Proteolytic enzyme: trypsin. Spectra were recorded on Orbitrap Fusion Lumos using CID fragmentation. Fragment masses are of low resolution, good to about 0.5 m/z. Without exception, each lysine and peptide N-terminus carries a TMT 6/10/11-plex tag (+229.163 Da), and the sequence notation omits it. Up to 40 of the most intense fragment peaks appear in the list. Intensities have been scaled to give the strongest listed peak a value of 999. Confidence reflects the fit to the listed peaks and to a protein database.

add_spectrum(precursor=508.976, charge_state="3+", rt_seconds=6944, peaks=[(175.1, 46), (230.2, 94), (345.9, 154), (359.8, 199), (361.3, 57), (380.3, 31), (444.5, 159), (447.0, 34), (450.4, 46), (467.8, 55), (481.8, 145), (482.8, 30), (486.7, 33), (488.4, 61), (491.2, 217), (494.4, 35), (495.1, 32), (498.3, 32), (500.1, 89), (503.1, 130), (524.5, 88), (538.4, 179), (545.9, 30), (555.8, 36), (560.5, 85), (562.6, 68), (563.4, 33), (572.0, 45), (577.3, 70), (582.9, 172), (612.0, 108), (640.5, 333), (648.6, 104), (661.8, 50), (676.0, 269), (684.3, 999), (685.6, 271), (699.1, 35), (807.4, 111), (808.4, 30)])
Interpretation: MKPFIFGAR, probability 99%
Molecular formula: C67[13C]8H119N15[15N]2O14S
Share of listed intensity explained: 38%
Bonds covered: 7 of 8
Residues whose order the peaks leave open: P3-F4
Fragment assignments: y1 +R (175.1), y4 +FGA (450.4), y7 +PFI (807.4), y8^2 +K (582.9), b1 +M (361.3), b2^2 +K (359.8), b4^2 +PF (481.8), b5^2 +I (538.4), b6^2 +F (612.0), b7^2 +G (640.5), b8^2 +A (676.0), p-18^3 (503.1), y7 isotope (808.4)